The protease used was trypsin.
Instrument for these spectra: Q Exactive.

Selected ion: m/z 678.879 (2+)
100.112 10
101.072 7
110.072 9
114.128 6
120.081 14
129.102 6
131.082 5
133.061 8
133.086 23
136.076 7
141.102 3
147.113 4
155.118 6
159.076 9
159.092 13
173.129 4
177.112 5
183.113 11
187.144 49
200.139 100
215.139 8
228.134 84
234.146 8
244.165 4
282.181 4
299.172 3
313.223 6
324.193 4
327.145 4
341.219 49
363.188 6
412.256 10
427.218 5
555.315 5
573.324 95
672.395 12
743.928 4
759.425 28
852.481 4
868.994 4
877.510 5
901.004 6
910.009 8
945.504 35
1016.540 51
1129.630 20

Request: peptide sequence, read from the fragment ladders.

Precursor m/z 678.879 at 2+ works out to 1355.743 Da neutral mass.

With water plus a proton (19.018) as the starting point, the y ladder from the C-terminus reads:
y1 147.113: +128.095 = K
y2 234.146: +87.033 = S
y3 363.188: +129.042 = E
y5 573.324: +210.136 = a gap that fits L/I + P (order open)
y6 672.395: +99.071 = V
y7 759.425: +87.030 = S
y8 945.504: +186.079 = W
y9 1016.540: +71.036 = A
y10 1129.630: +113.090 = L/I
Remainder from the last y ion to MH+: 227.12 = a gap that fits A + R, or L/I + N, or Q + V (order open)

b series, N-terminal residue first, counted from a proton (1.007):
b2 228.134: +227.127 = a gap that fits A + R, or L/I + N, or Q + V (order open)
b3 341.219: +113.085 = L/I
b4 412.256: +71.037 = A

That gives [gap 227.127]LAWSV[gap 210.136]ESK; these steps do not settle the rest. I and L are not distinguished.

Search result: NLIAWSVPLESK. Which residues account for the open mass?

- NL: calculated 227.127, observed 227.127
- PL: calculated 210.137, observed 210.136
Whole peptide: calculated 1355.745 Da, measured 1355.743.

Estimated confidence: confident, 99%
Ion assignments: 129.102 -> y1-H2O, 147.113 -> y1, 159.092 -> immonium W, 200.139 -> a2, 228.134 -> b2, 234.146 -> y2, 313.223 -> a3, 324.193 -> b3-NH3, 341.219 -> b3, 363.188 -> y3, 412.256 -> b4, 427.218 -> internal-PLES, 555.315 -> y5-H2O, 573.324 -> y5, 672.395 -> y6, 759.425 -> y7, 945.504 -> y8, 1016.540 -> y9, 1129.630 -> y10